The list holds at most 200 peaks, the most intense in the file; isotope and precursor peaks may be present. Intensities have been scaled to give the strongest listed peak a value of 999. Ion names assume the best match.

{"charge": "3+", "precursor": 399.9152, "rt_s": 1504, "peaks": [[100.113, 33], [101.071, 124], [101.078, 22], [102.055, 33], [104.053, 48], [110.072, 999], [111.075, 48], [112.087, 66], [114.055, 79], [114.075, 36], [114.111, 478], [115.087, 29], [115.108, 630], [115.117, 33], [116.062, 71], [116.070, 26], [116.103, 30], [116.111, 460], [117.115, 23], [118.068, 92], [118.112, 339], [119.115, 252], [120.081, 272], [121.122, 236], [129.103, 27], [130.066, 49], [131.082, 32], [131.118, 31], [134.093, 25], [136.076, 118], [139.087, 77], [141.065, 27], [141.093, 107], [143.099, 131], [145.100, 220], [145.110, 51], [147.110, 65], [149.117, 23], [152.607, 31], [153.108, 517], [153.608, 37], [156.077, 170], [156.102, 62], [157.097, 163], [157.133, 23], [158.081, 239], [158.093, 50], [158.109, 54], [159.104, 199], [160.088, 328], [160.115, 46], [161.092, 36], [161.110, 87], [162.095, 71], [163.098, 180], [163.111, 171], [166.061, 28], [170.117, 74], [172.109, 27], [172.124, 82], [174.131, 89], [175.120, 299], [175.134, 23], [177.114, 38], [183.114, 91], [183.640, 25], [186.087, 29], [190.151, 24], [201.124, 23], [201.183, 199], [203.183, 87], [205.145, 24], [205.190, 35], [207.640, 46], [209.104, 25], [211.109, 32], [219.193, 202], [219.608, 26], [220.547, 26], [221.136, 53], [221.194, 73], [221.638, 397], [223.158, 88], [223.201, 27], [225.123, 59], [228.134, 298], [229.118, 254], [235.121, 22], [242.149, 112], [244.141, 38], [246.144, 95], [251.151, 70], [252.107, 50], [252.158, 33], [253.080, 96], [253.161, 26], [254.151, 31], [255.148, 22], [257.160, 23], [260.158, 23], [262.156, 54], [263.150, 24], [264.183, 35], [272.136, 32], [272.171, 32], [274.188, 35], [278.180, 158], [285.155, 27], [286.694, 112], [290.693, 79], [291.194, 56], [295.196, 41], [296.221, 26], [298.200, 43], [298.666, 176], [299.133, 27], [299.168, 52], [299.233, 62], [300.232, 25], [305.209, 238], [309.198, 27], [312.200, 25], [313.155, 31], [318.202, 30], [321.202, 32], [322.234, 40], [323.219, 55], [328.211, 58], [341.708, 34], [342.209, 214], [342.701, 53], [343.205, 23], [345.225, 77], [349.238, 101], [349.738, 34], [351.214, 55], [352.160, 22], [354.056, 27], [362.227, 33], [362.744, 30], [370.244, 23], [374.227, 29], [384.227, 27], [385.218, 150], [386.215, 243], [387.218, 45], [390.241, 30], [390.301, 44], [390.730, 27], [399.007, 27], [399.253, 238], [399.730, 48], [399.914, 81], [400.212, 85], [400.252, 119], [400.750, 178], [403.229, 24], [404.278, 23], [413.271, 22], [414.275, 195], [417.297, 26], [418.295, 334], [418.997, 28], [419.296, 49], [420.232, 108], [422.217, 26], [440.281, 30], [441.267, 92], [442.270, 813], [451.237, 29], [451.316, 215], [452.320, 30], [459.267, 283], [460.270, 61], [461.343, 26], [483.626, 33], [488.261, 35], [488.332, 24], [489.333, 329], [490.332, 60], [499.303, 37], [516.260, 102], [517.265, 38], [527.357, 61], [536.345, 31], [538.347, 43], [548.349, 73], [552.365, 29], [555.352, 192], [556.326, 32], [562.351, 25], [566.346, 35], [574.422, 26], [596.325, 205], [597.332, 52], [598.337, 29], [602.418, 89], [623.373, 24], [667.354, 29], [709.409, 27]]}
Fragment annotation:
Imm-H: 110.072
Imm-H isotope: 111.075
Imm-R-NH3: 112.087
reporter ion: 114.111
reporter ion: 115.108
reporter ion: 115.117
reporter ion: 116.103
reporter ion: 116.111
reporter ion: 117.115
reporter ion: 118.112
reporter ion: 119.115
reporter ion: 121.122
y1-NH3: 158.093
y1: 175.120
y2-NH3: 257.160
y2: 274.188
int. NAV: 285.155
y5 2+: 298.666
y5 2+ isotope: 299.168
y3: 345.225
b4 2+: 370.244
a1: 390.301
y7 2+: 390.730
prec 3+: 399.914
prec 3+ isotope: 400.252
b1: 418.295
b1 isotope: 419.296
int. HNAV: 422.217
y4: 459.267
y4 isotope: 460.270
a2: 461.343
b2: 489.333
b2 isotope: 490.332
a3: 574.422
y5: 596.325
y5 isotope: 597.332
y5 2nd isotope: 598.337
b3: 602.418
y6: 709.409
Best hit: (+304.21)-LAIHNAVR (confident, 99%)
Theoretical neutral mass: 1196.7296 Da
Error: -4.9 ppm
Matched intensity: 32%
Cleavages seen: 7 of 7
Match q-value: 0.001
Taxon: Penaeus vannamei
Neutral mass: 1196.724 Da

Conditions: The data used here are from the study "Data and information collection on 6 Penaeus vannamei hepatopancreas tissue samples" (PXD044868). The material is from Penaeus vannamei. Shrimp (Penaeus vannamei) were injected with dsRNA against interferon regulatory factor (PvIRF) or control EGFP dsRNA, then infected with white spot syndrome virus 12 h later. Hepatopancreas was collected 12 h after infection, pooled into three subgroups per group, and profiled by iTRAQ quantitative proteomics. Experimental condition: material: hepatopancreas; treatment: white spot syndrome virus infection; time: 12 h post infection. Proteins were proteolysed with trypsin. The data come from Q Exactive HF.